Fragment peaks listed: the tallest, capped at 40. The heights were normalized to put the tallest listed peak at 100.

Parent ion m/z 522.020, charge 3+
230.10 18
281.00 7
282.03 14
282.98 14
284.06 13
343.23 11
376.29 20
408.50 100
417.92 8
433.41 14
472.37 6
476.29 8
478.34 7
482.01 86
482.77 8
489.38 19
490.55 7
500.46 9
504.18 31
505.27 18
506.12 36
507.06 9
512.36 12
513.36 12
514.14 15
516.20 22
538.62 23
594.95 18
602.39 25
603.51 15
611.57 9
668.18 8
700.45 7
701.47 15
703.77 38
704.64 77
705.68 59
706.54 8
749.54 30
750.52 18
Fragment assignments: y1 +K(tmt) = 376.29 | y2 +I = 489.38 | y3 +L = 602.39 | y4 +F = 749.54 | y6²⁺ +K(tmt)D = 611.57 | b1 +(tmt)-L = 343.23 | b2 +K(tmt) = 700.45 | b3²⁺ +D = 408.50 | b4²⁺ +F = 482.01 | b5²⁺ +L = 538.62 | b6²⁺ +I = 594.95 | y2-NH3 = 472.37 | precursor-H2O³⁺ = 516.20 | y2 isotope = 490.55 | y4 isotope = 750.52
Best hit: (tmt)-LK(tmt)DFLIK(tmt)
Chance of being right: 0.99
Mods: a TMT 6/10/11-plex tag on the N-terminus, a TMT 6/10/11-plex tag on K2 and a TMT 6/10/11-plex tag on K7; Calculated mass: 1563.0368 Da; Share of listed intensity explained: 46%; Backbone bonds with an ion: 6 of 6; Protein match: DNA polymerase subunit gamma-2 (POLG2, Q9UHN1)

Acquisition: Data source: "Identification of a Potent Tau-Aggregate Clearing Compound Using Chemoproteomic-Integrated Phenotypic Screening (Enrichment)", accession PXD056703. Sample origin: Homo sapiens. Chemoproteomic target identification for a tau-aggregate clearing compound: SH-SY5Y cells were treated with photoaffinity/alkyne probe compounds with or without excess competitor compound, and probe-labelled proteins were enriched and quantified by TMT multiplexing. The study aims to find the protein targets (e.g. ER thioredoxin-domain proteins) that mediate tau aggregate clearance. Experimental condition: strain: SH-SY5Y; material: cell lysate; extract: streptavidin enrichment of probe-labelled proteins. The proteins underwent trypsin digestion. Recorded with CID fragmentation (instrument: Orbitrap Fusion Lumos). Expect fragment mass errors of up to 0.5 m/z.